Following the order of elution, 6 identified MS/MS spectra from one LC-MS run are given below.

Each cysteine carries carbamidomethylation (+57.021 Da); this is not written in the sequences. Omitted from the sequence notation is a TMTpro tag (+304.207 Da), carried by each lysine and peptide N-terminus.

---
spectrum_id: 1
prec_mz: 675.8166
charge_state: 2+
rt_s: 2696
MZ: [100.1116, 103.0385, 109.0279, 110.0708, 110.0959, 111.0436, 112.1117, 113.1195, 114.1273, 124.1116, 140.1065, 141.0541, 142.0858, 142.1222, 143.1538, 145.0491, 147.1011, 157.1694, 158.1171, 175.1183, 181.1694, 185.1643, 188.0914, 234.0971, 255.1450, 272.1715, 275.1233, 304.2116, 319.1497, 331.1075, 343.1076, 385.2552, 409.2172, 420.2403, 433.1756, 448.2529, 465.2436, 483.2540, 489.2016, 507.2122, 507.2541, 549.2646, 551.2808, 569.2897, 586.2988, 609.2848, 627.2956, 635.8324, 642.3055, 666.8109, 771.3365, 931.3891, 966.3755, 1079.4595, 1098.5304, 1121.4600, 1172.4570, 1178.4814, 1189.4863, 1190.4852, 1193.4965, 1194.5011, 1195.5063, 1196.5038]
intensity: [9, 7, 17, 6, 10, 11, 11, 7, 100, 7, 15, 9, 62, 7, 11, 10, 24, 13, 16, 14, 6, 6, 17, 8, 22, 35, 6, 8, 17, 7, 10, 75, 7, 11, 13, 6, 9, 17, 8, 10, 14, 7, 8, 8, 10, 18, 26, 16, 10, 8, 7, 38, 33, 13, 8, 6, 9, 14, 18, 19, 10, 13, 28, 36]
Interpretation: DSTY(ph)DLPR
ID confidence: near certain
Chemical formula: C49[13C]7H89N12[15N]2O22P
Organism: Homo sapiens
Observed mass: 1349.619 Da
Peak identities:
y1 175.12
y2 272.17
y3 385.26
y7 931.39
b1 420.24
b5 966.38
b6 1079.46
y2-NH3 255.15
y4-NH3 483.25
parent-H2O^2 666.81

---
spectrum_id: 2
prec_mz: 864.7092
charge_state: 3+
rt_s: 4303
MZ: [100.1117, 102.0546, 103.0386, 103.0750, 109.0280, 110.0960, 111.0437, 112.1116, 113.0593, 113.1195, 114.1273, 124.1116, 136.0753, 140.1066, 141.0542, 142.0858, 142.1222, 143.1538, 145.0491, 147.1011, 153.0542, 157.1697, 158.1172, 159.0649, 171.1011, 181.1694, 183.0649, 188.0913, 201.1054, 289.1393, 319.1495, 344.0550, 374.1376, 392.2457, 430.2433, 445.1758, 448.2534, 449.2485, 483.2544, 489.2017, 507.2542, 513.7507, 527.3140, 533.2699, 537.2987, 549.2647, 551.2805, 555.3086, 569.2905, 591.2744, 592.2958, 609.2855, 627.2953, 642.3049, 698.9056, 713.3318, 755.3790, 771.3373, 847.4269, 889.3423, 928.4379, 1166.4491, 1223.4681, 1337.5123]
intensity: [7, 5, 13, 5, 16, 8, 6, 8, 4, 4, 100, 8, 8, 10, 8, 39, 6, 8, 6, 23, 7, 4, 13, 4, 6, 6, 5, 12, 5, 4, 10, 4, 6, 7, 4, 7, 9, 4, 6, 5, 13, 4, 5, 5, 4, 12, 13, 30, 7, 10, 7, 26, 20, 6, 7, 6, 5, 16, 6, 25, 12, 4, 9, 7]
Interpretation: SYPM(ox)EPMVNGGGYPY(ph)ESASR
ID confidence: very likely
Chemical formula: C103[13C]7H164N25[15N]2O39PS2
Organism: Homo sapiens
Observed mass: 2591.106 Da
Peak identities:
y5 549.26
y7 889.34
y7^2 445.18
y10 1166.45
y11 1223.47
y12 1337.51
b1 392.25
b2 555.31
b5 928.44
b2-H2O 537.30
a2 527.31
imm. E 102.05
imm. Y 136.08

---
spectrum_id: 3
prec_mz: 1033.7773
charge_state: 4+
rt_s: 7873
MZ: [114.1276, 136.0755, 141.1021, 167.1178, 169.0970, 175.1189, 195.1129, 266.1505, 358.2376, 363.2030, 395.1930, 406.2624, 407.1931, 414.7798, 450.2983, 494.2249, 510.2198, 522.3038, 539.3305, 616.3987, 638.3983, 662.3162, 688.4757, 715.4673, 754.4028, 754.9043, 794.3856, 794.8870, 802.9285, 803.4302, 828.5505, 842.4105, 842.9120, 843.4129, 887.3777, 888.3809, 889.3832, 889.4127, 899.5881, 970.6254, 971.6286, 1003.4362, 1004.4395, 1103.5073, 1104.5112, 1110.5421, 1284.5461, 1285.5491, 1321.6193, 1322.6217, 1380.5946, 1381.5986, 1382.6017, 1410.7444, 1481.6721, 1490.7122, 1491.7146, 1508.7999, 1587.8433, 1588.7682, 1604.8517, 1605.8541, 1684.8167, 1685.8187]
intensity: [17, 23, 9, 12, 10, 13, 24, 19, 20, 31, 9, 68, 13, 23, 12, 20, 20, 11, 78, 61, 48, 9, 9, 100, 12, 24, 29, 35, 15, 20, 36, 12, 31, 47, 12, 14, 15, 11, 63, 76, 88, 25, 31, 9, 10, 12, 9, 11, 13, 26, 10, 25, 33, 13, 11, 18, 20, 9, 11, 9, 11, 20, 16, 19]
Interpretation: TPLVLAAPPPDSPPAEDVYDVPPPAPDLY(ph)DVPPGLR
ID confidence: very likely
Chemical formula: C182[13C]7H289N40[15N]2O59P
Organism: Homo sapiens
Observed mass: 4131.080 Da
Peak identities:
y1 175.12
y5 539.33
y6 638.40
y11 1321.62
y15^2 842.41
b1 406.26
b3 616.40
b4 715.47
b5 828.55
b6 899.59
b7 970.63
y5-NH3 522.30
APP internal 266.15
APPP internal 363.20
PPAE internal 395.19
PPPD internal 407.19
PPPDS internal 494.22
PPAED internal 510.22
imm. Y 136.08
b7 13C 971.63

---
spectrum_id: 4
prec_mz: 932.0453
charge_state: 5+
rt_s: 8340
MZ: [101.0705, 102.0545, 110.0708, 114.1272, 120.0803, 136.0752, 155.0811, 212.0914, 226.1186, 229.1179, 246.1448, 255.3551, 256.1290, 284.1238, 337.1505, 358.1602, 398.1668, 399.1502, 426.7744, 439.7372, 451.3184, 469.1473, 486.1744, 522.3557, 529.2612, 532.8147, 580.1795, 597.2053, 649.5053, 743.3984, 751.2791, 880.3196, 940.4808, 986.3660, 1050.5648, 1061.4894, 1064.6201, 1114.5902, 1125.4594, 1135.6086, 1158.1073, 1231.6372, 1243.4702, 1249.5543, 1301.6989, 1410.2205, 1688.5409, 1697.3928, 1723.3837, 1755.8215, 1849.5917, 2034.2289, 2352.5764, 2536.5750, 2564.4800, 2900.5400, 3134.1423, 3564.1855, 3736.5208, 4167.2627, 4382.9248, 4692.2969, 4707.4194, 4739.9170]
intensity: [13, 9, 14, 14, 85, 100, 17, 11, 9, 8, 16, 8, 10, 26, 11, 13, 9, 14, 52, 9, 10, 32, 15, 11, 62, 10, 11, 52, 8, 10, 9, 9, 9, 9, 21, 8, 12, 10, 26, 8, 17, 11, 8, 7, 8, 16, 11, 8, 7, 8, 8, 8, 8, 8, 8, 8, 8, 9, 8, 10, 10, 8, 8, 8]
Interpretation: KDPDERPTFEYIQSFLEDYFTATEPQY(ph)QPGENL
ID confidence: very likely
Chemical formula: C196[13C]14H306N43[15N]4O70P
Organism: Homo sapiens
Observed mass: 4655.190 Da
Peak identities:
y2 246.14
y5 529.26
y9 1125.46
b2^2 426.77
b4 1064.62
b4^2 532.81
b12^2 1050.56
b13^2 1114.59
b13^3 743.40
b14^2 1158.11
b15^2 1231.64
b18^2 1410.22
b18^3 940.48
y2-NH3 229.12
y3-NH3 358.16
PG internal 155.08
PQ internal 226.12
PGE internal 284.12
PGEN internal 398.17
PQY(ph) internal 469.15
PQY(ph)Q internal 597.21
PQY(ph)QPG internal 751.28
imm. Q 101.07
imm. E 102.05
imm. F 120.08
imm. Y 136.08

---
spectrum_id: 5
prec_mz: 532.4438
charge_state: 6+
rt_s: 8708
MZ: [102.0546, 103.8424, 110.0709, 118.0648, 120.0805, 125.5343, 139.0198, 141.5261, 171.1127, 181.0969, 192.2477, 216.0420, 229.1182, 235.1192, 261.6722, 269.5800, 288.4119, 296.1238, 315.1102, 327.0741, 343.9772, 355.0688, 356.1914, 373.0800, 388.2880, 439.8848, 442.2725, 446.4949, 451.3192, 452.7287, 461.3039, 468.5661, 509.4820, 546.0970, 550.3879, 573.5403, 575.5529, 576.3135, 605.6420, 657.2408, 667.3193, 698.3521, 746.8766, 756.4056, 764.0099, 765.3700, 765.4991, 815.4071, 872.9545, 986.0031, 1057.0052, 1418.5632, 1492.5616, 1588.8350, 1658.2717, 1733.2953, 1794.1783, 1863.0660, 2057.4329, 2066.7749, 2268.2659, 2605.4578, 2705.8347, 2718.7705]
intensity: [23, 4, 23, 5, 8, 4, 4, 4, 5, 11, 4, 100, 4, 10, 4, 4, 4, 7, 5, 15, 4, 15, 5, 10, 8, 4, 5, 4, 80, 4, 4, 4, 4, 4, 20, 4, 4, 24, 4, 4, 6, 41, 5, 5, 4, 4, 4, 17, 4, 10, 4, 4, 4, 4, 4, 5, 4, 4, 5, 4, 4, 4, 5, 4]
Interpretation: HGETFTFRDPHLLDPTVEY(ph)VK
ID confidence: very likely
Chemical formula: C131[13C]14H220N31[15N]4O43P
Organism: Homo sapiens
Observed mass: 3188.619 Da
Peak identities:
y1 451.32
y2 550.39
b1 442.27
b9^2 698.35
b10^2 746.88
b11^2 815.41
b14^2 986.00
y4-H2O^2 452.73
b4-H2O^2 356.19
PHLLD internal 576.31
imm. E 102.05
imm. H 110.07
imm. F 120.08
imm. Y(ph) 216.04

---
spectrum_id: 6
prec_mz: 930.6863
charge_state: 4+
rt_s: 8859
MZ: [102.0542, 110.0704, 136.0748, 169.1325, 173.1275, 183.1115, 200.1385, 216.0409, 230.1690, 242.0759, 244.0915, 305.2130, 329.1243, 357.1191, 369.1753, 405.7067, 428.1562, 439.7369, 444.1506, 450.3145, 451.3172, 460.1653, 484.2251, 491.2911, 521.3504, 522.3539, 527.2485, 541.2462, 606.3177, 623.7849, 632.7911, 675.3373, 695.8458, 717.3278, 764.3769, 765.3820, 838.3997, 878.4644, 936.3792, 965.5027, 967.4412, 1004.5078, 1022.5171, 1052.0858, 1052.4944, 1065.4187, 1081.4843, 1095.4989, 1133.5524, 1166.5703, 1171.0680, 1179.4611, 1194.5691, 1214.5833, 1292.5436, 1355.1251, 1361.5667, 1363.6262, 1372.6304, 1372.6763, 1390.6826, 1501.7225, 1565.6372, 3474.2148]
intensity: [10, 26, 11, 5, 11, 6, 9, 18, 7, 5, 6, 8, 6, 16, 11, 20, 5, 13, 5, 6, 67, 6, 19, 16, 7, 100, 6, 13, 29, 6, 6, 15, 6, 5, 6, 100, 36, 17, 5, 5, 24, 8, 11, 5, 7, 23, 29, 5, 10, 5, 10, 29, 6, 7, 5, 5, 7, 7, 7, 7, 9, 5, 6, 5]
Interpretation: WDS(ph)YENLSADGEVLHTQGPVDGSLY(ph)AK
ID confidence: near certain
Chemical formula: C146[13C]14H243N35[15N]4O58P2
Organism: Homo sapiens
Observed mass: 3718.716 Da
Peak identities:
y1 451.32
y2 522.35
y3 765.38
y4 878.46
y4^2 439.74
y5 965.50
y6 1022.52
y10 1390.68
y10^2 695.85
y19^2 1171.07
y20^2 1214.58
b1 491.29
b2 606.32
b4 936.38
b5 1065.42
b6 1179.46
b7 1292.54
b10 1565.64
y6-H2O 1004.51
y10-H2O 1372.68
y11-NH3 1501.72
b3-H3PO4 675.34
b4-H3PO4 838.40
b5-H3PO4 967.44
b6-H3PO4 1081.48
b7-H3PO4 1194.57
b8-H2O 1361.57
b16-H3PO4^2 1052.49
b23-H3PO4^2 1372.63
EN internal 244.09
LY(ph)-CO internal 329.12
LY(ph) internal 357.12
GPVD internal 369.18
LY(ph)A internal 428.16
SLY(ph) internal 444.15
imm. E 102.05
imm. H 110.07
imm. Y 136.07
imm. Y(ph) 216.04
tag ion 305.21

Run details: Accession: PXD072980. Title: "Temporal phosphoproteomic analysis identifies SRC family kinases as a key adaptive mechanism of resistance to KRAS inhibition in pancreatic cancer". Derived from Homo sapiens. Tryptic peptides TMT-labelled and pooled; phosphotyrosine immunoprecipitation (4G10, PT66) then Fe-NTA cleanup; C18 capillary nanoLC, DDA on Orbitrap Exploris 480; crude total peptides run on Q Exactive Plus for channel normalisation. Sample conditions: strain: SW1990; material: pancreatic cancer cells. Enzyme: trypsin. Tandem mass spectra were obtained on Orbitrap Exploris 480 by means of HCD fragmentation.